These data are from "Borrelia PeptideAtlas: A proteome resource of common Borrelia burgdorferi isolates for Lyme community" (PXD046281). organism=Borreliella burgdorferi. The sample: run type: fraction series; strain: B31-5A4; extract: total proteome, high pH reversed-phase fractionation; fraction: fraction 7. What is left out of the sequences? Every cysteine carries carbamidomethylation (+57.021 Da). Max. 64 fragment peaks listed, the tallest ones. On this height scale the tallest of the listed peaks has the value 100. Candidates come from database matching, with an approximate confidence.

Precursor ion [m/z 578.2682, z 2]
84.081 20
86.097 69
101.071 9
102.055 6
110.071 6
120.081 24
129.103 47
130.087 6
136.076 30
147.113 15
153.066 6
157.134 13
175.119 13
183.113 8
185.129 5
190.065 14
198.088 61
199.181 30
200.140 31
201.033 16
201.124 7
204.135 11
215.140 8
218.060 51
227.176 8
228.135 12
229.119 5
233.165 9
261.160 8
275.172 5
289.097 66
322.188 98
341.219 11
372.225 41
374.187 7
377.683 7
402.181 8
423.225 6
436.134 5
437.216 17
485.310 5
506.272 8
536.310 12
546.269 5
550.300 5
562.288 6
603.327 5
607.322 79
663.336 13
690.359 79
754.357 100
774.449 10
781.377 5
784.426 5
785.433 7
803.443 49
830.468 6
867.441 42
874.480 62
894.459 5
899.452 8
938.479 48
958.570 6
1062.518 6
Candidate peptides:
  GCAIM(ox)GLDFR	99%
PTMs: oxidation on M5
Elemental formula: C48H78N14O15S2
Share of listed intensity explained: 63%
Bond coverage: 8 of 9
Precursor neutral mass: 1154.522 Da
Order not fixed by the main ion series: G1-C2
Fragment annotation:
86.097	imm(L/I)
120.081	imm(F)
157.134	int. AI-28
175.119	y1
185.129	int. AI
190.065	a2
201.124	int. LD-28
218.060	b2
229.119	int. LD
289.097	b3
322.188	y2
374.187	a4
377.683	y6(2+)
402.181	b4
437.216	y3
546.269	p-64(2+)
550.300	y4
607.322	y5
690.359	y6-64
754.357	y6
803.443	y7-64
867.441	y7
874.480	y8-64
938.479	y8